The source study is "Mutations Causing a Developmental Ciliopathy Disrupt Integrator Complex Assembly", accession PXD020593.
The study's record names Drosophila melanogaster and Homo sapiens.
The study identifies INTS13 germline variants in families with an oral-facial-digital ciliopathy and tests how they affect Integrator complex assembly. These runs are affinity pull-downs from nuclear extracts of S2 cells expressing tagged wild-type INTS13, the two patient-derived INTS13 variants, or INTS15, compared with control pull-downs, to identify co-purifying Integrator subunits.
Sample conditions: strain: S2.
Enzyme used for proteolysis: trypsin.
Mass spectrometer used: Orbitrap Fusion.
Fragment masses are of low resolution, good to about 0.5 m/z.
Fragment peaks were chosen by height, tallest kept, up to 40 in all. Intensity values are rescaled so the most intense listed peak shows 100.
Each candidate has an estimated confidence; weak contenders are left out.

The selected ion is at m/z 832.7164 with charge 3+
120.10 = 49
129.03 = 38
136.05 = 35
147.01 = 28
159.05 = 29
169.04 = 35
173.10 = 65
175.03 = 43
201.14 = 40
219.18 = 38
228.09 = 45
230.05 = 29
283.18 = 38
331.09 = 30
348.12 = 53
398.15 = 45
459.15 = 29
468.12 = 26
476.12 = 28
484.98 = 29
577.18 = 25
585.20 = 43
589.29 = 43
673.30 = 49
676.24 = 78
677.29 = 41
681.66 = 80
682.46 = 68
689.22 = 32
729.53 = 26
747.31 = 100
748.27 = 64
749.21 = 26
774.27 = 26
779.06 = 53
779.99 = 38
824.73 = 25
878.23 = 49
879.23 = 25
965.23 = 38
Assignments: {"y1 +K": 147.01, "y3 +NS": 348.12, "y4 +Q": 476.12, "y5 +L": 589.29, "y6 +S": 676.24, "y7 +A": 747.31, "y8 +M": 878.23, "y13++": 681.66, "b2 +SL": 201.14, "b7": 689.22, "y1-H2O": 129.03, "y3-NH3": 331.09, "y4-NH3": 459.15, "b6-NH3": 585.20, "a2": 173.10, "y6 13C": 677.29, "y8 13C": 879.23}
Possible peptides:
- SLNDTASSLNMPANDSMASLQNSK (prob. 90%)
Theoretical neutral mass: 2495.1268 Da
Precursor error: +0.2 ppm
Intensity explained: 48%
Bond coverage: 10 of 23
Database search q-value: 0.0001
Species: Drosophila melanogaster
Precursor neutral mass: 2495.127 Da